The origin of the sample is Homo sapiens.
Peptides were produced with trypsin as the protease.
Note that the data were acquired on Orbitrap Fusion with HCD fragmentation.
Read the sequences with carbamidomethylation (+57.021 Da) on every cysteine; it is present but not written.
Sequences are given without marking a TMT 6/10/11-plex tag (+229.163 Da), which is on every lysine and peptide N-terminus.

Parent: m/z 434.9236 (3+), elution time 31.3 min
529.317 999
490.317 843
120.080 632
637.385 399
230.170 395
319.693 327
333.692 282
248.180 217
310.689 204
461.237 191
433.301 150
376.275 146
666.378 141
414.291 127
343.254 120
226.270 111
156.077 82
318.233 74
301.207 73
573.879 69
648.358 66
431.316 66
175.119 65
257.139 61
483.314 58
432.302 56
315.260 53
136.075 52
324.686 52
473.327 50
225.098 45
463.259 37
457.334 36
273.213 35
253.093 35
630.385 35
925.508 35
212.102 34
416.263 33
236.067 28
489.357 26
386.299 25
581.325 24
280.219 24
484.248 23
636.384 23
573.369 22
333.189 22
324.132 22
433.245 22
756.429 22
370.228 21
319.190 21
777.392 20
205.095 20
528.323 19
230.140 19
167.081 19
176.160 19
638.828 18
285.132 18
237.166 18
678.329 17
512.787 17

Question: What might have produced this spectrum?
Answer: LADHFGGK
Conf.: firm
Close rivals: none

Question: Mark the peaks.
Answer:
ion	m/z
immonium F	120.080
int FG	205.095
int DH-CO	225.098
tag ion	230.170
int DH	253.093
int HF-CO	257.139
int HF	285.132
a1+	315.260
int ADH	324.132
b4-H2O++	324.686
b4++	333.692
b1+	343.254
y1+	376.275
a2+	386.299
b2+	414.291
y2+	433.301
y3+	490.317
b3+	529.317
y4+	637.385
b4-H2O+	648.358
b4+	666.378

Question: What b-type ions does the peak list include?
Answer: b1, b2, b3 and b4.

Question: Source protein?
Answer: Putative RNA-binding protein Luc7-like 1 (LUC7L, Q9NQ29), residues 206 to 213; the same sequence is also encoded elsewhere (other genes: 1).

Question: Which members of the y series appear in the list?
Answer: y1, y2, y3 and y4.